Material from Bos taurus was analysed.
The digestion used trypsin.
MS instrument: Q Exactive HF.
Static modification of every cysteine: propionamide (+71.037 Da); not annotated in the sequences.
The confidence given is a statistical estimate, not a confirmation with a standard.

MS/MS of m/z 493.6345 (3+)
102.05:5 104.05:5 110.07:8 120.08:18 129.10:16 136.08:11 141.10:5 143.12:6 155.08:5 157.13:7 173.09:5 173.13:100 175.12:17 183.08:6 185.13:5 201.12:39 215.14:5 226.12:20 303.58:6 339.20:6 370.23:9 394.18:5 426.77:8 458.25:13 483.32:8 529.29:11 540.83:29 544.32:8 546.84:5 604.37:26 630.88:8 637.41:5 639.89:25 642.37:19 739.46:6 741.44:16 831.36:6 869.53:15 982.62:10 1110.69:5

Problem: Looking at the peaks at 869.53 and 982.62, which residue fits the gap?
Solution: The gap is 113.09, which matches leucine or isoleucine (L/I), residue mass 113.08.

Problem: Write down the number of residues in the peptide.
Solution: 13 residues.

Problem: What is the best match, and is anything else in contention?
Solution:
1. SLAPQIKVIAPWR - near certain

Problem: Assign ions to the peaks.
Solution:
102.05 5 ?
104.05 5 ?
110.07 8 ?
120.08 18 ?
129.10 16 ?
136.08 11 ?
141.10 5 ?
143.12 6 ?
155.08 5 ?
157.13 7 int LA-CO
173.09 5 ?
173.13 100 a2
175.12 17 y1
183.08 6 ?
185.13 5 int LA
201.12 39 b2
215.14 5 ?
226.12 20 int PQ
303.58 6 ?
339.20 6 int PQI
370.23 9 ?
394.18 5 ?
426.77 8 ?
458.25 13 y3
483.32 8 ?
529.29 11 y4
540.83 29 ?
544.32 8 ?
546.84 5 ?
604.37 26 y10 2+
630.88 8 ?
637.41 5 ?
639.89 25 y11 2+
642.37 19 y5
739.46 6 ?
741.44 16 y6
831.36 6 ?
869.53 15 y7
982.62 10 y8
1110.69 5 y9

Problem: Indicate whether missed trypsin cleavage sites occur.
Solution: 1, located after K7.